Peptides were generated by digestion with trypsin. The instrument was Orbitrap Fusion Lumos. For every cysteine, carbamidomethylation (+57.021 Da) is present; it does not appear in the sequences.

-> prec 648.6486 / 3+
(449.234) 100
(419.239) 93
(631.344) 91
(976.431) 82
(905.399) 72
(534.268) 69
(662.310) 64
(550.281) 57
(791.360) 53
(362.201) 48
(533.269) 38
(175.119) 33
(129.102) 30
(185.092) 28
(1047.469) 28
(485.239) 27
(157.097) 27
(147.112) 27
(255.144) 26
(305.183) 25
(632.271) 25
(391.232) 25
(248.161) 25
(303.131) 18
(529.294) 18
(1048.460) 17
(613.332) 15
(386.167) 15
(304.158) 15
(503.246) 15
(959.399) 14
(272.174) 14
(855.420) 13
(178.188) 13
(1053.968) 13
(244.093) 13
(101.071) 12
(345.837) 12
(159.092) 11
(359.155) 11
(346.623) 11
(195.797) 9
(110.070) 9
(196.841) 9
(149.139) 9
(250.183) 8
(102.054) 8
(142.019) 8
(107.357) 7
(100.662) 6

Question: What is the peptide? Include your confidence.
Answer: SPEDKVQIAANEETQER (confident)

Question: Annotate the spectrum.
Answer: 101.071: imm Q | 102.054: imm E | 157.097: a2 | 175.119: y1 | 185.092: b2 | 304.158: y2 | 359.155: internal ETQ | 386.167: internal AANE | 449.234: b8++ | 533.269: y4 | 662.310: y5 | 791.360: y6 | 905.399: y7 | 959.399: y8-NH3 | 976.431: y8 | 1047.469: y9